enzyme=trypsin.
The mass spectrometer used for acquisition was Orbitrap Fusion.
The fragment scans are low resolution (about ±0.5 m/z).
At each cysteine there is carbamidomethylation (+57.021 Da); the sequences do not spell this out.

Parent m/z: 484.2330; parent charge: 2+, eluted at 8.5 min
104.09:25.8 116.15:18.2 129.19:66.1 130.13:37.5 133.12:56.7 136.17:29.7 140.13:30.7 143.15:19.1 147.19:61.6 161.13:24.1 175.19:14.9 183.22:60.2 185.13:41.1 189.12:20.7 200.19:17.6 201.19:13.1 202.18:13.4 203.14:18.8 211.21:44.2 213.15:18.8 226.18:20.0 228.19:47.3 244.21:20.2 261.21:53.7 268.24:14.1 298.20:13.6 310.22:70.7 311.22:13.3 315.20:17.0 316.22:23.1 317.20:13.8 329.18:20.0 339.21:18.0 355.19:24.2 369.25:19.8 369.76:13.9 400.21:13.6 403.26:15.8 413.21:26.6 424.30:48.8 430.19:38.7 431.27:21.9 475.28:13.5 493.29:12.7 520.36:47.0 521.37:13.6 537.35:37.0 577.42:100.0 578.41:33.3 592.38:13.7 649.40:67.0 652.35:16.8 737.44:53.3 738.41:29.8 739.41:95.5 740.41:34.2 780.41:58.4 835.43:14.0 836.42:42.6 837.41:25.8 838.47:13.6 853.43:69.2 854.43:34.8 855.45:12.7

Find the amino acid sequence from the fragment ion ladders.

For precursor m/z 484.2330 and charge 2+: neutral mass 966.451 Da.

y series, read from the C-terminus, beginning at water plus a proton (19.018):
y1 147.19: +128.17 = K/Q
y2 310.22: +163.03 = Y
y4 520.36: +210.14 = possibly L/I + P (order not shown)
y5 577.42: +57.06 = G
y6 737.44: +160.02 = C(+57.02)
y7 838.47: +101.03 = T
From the last y ion to the whole peptide (MH+): 128.99 = E

Combined: ETCG[gap 210.14]Y(K/Q). These steps give only the mass of each gap.

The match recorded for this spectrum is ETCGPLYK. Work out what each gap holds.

Gap 210.14 -> PL (210.137)
Its calculated mass is 966.448 Da, and the precursor gives 966.451.

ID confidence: firm, 99%
Ions assigned:
y1-H2O	129.19
imm Y	136.17
y1	147.19
a2	203.14
b2-H2O	213.15
y2	310.22
y6 2+	369.25
b4-H2O	430.19
precursor-H2O 2+	475.28
y4	520.36
y4 isotope	521.37
y5	577.42
y5 isotope	578.41
y6	737.44
y6 isotope	738.41
y7	838.47